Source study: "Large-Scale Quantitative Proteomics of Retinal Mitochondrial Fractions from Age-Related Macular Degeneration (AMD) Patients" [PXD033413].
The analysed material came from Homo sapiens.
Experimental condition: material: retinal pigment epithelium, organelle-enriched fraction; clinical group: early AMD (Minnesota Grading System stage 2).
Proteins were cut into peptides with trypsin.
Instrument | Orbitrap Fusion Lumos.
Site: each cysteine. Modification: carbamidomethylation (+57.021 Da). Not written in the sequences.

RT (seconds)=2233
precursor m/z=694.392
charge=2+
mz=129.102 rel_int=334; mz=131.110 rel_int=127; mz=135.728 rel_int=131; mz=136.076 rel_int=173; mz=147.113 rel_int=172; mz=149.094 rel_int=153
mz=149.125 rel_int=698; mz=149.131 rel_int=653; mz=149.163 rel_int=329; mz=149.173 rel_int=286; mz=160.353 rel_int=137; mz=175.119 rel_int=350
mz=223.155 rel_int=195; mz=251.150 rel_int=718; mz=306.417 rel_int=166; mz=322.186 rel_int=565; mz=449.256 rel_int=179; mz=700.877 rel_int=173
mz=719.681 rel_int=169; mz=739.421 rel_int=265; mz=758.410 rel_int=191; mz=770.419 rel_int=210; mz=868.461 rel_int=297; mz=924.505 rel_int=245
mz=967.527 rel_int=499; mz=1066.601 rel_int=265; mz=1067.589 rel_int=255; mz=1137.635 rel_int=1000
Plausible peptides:
1. LHAVVETLVNHR | 0.99
Elemental formula: C61H102N20O17 | Calculated mass: 1386.7732 Da | Explained intensity: 46% | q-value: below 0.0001 | Organism: Homo sapiens | Precursor neutral mass: 1386.769 Da | Residues the ladder does not order: L1-H2, T7-H11
Peak annotations: 1137.635 = y10 | 251.150 = b2 | 322.186 = b3 | 967.527 = y8 | 175.119 = y1 | 868.461 = y7 | 739.421 = y6 | 1066.601 = y9 | 223.155 = a2